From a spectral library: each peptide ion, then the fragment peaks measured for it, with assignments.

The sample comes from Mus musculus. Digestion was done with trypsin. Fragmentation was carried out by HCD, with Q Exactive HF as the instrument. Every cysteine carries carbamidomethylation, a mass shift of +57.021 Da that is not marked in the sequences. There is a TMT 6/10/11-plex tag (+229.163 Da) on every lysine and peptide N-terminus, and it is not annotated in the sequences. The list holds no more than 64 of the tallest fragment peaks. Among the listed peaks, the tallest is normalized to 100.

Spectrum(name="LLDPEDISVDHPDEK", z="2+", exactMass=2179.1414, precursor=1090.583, MZ=[571.365,230.170,717.398,343.254,505.318,648.304,301.422,456.338,376.275,474.239,138.055,248.181,315.259,561.273,912.486,854.455,620.345,779.343,751.347,301.433,725.018,1327.697,446.244,345.196,761.334,1610.791,230.176,186.153,1980.786,603.318,342.130,797.577,2180.311,176.159,620.310,1344.432,1077.230,2202.251,898.414,725.055,822.580,970.481,2124.761,235.119,1932.332,188.669,186.345,1629.259,764.121,691.395,188.742,703.347,182.575,223.492,795.325,428.342,551.037,181.301,146.345,605.828,125.339,202.570,139.737,181.124], RelativeIntensity=[100,94,46,35,34,25,24,22,22,18,18,16,16,16,15,14,14,13,12,10,8,7,7,7,6,6,5,5,5,5,5,5,5,4,4,4,4,4,4,4,4,4,4,4,4,4,4,4,4,4,4,4,4,4,3,3,3,3,3,3,3,3,3,3], assignment=["b3","intact tag","y4","b1","y2","","","b2","y1","","","","a1","","b6","y5","y3","","","","","","","","","","","","","y3-17","internal-DPE","","","","","","","","","","","","","internal-HP","","","","","","","","","","","","a2","","","","","","","",""])
Confidence in the match: confident

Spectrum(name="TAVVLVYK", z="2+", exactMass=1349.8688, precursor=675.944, MZ=[230.170,600.392,501.323,402.255,539.339,713.476,376.275,331.217,751.492,638.408,631.289,473.329,374.260,303.223,850.561,230.177,812.545,248.181,270.181,176.160,301.426,572.397,188.160,213.160,173.150,384.244,383.265,186.153,136.076,287.191,949.630,330.234,358.228,312.228,1193.747,1192.750,171.113,175.156,410.162,175.119,381.213,1020.667,516.262,685.482,759.390,464.209,272.161,185.165,313.207,1196.758,364.675,199.144,975.605,813.430,218.150,872.474,483.312,225.160,723.925,457.298,500.191,383.214,669.451,843.461], RelativeIntensity=[100,69,69,62,52,50,41,31,24,22,18,17,17,17,15,13,13,13,10,10,9,9,8,7,7,7,7,6,6,6,5,5,5,5,5,5,5,5,4,4,4,4,4,4,4,3,3,3,3,3,3,3,3,3,2,2,2,2,1,1,1,1,1,1], assignment=["intact tag","b4","b3","b2","y2","b5","y1","b1","y4","y3","","a3","a2","a1","y5","","b6","","internal-AVV","","","a4","","internal-VL","","b2-18","internal-AVVL","","immonium Y","","y6","","","internal-VVL","","","internal-AV","","","","","y7","","a5","","","","internal-VL-28","","","","internal-VV","b7","","","","b3-18","","","","","","",""])
Confidence in the match: confident

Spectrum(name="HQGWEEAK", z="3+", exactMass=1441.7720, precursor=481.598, MZ=[380.151,230.170,159.092,248.181,367.229,376.276,447.313,552.309,175.119,301.429,439.844,495.289,132.081,576.355,339.234,724.951,343.862,558.344,350.195,705.399,385.818,192.632,248.188,276.658,401.213,301.418,687.387,230.177,399.791,186.153,136.076,421.834,155.082,173.150,188.160,176.160,542.350,170.060,225.171,290.182,273.212,187.087,1234.840,212.934,361.813,1227.403,710.393,216.113,347.703,120.081,1236.774,224.934,125.367,421.979,1265.038,1294.094,158.093,505.653,460.219,278.415,164.888,503.553,542.664,779.496], RelativeIntensity=[100,77,75,68,44,40,29,24,24,24,21,16,15,15,14,11,10,10,10,10,9,8,7,6,5,5,5,5,5,4,4,4,4,4,4,4,3,3,3,3,3,3,3,3,3,3,3,3,3,3,3,3,3,3,3,3,3,3,3,3,3,3,3,3], assignment=["","intact tag","immonium W","","b1","y1","y2","b3","","","","b2","","y3","a1","","","y3-18","","y4","","","","b3^2","","","y4-18","","","","","","","","","","","","","","","","","","","","","","","","","","","","","","","","","","","","",""])
Confidence in the match: confident

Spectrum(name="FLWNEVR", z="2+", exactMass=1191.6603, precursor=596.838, MZ=[230.170,274.187,175.119,490.322,159.092,377.238,248.181,158.092,120.081,676.401,790.445,1035.542,349.243,1034.540,919.488,1038.549,244.093,331.217,301.425,1037.549,557.313,257.161,500.246,648.408,301.130,963.503,430.172,186.153,300.170,462.327,188.160,142.098,132.081,703.352,762.450,816.435,230.176,891.491,173.150,669.298,517.272,376.275,460.261,219.113,543.256,183.113,284.103,201.124,725.911,661.387,359.212,343.161,187.087,176.159,396.119,226.082,303.223,414.214,248.187,170.060,136.076,141.102,272.176,229.167], RelativeIntensity=[100,88,87,64,56,46,36,28,27,24,24,23,23,21,19,16,15,15,14,14,13,13,12,11,10,10,10,10,10,9,9,9,8,8,8,8,8,8,7,7,6,6,6,6,6,6,6,5,5,5,5,5,3,3,3,3,3,3,3,3,3,3,2,2], assignment=["intact tag","y2","y1","b2","immonium W","b1","","y1-17","immonium F","b3","b4","","a1","","b5","","internal-NE","","","","","y2-17","y4-17","a3","internal-WN","","internal-WNE","","internal-LW","a2","","","","y5","a4","y6","","a5","","","y4","","","","internal-LWNE","","","","","","","internal-NEV","","","","internal-NE-18","","internal-LWN","","","","","internal-LW-28",""])
Confidence in the match: confident

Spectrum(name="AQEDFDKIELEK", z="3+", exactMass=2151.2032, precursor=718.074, MZ=[230.170,664.351,269.046,979.494,637.404,673.336,542.305,376.275,301.207,935.430,763.420,535.308,301.425,641.373,354.214,248.181,524.320,241.051,636.356,747.446,175.119,609.398,505.319,618.402,429.266,201.124,273.212,999.484,230.177,478.286,525.278,217.082,173.150,188.160,331.218,860.531,428.262,183.113,186.153,310.224,229.118,176.160,197.140,735.424,998.047,884.457,770.415,158.092,1061.661,663.348,558.308,767.911,175.157,740.445,1060.658,423.731,424.210,388.199,415.204,530.313,294.181,288.203,120.081,864.465], RelativeIntensity=[100,63,27,25,25,23,23,22,16,16,15,13,13,12,12,12,11,11,11,11,10,10,10,10,9,9,8,8,8,8,8,8,7,7,7,7,7,7,7,6,6,6,6,6,6,6,5,5,5,5,5,5,5,5,4,4,4,4,4,4,4,4,4,4], assignment=["intact tag","","","","","b4","","y1","b1","b6","","","","","","","","","","y4","","y6^2","y2","y3","b2","","a1","","","","","","","","","y5","","","","","","","","","","","","","","","b3","b9^2","","y8^2","","","","","","a3","","","immonium F",""])
Confidence in the match: confident